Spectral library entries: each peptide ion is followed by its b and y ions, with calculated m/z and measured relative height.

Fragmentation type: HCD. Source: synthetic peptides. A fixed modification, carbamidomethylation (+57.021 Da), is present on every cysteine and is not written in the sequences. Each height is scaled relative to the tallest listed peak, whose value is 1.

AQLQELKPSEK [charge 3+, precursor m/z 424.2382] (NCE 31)
147.113 | 0.35 <y1>
200.103 | 0.58 <b2>
230.624 | 0.03 <y4++>
276.155 | 0.07 <y2>
294.671 | 0.03 <y5++>
313.187 | 0.07 <b3>
351.213 | 0.04 <y6++>
363.187 | 0.09 <y3>
415.735 | 0.04 <y7++>
460.240 | 1.00 <y4>
479.764 | 0.31 <y8++>
536.306 | 0.95 <y9++>
588.335 | 0.28 <y5>
600.335 | 0.08 <y10++>
701.419 | 0.24 <y6>
830.462 | 0.60 <y7>
958.520 | 0.07 <y8>

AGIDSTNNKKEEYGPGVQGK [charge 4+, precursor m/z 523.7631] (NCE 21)
129.066 | 0.10 <b2>
147.113 | 0.01 <y1>
204.134 | 0.01 <y2>
216.134 | 0.01 <y4++>
242.150 | 0.07 <b3>
293.171 | 0.11 <y6++>
321.682 | 0.03 <y7++>
332.193 | 0.01 <y3>
357.177 | 0.03 <b4>
444.209 | 0.01 <b5>
484.232 | 0.01 <b13+++>
488.283 | 0.05 <y5>
503.239 | 0.04 <b14+++>
535.590 | 0.01 <b15+++>
550.281 | 0.03 <y15+++>
554.597 | 0.01 <b16+++>
579.292 | 0.15 <y16+++>
585.336 | 0.06 <y6>
617.634 | 1.00 <y17+++>
642.357 | 0.03 <y7>
644.312 | 0.01 <b12++>
655.329 | 0.59 <y18+++>
674.336 | 0.91 <y19+++>
725.844 | 0.02 <b13++>
754.355 | 0.09 <b14++>
831.392 | 0.01 <b16++>

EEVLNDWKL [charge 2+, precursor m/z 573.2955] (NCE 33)
132.102 | 0.20 <y1>
259.092 | 0.99 <b2>
260.197 | 0.76 <y2>
358.161 | 0.21 <b3>
394.719 | 0.03 <y6++>
446.276 | 0.56 <y3>
561.303 | 0.30 <y4>
675.346 | 1.00 <y5>
788.430 | 0.93 <y6>
887.499 | 0.49 <y7>
1016.541 | 0.06 <y8>

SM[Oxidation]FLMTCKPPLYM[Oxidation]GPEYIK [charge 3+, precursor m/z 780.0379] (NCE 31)
147.113 | 0.17 <y1>
235.075 | 1.00 <b2>
260.197 | 0.09 <y2>
382.143 | 0.79 <b3>
423.260 | 0.06 <y3>
495.227 | 0.15 <b4>
649.356 | 0.07 <y5>
662.336 | 0.38 <y11++>
706.377 | 0.17 <y6>
726.384 | 0.12 <y12++>
806.399 | 0.08 <y13++>
853.412 | 0.07 <y7>
856.923 | 0.21 <y14++>
922.443 | 0.26 <y15++>
978.985 | 0.15 <y16++>
1016.476 | 0.11 <y8>
1052.519 | 0.21 <y17++>
1226.613 | 0.12 <y10>
1323.665 | 0.75 <y11>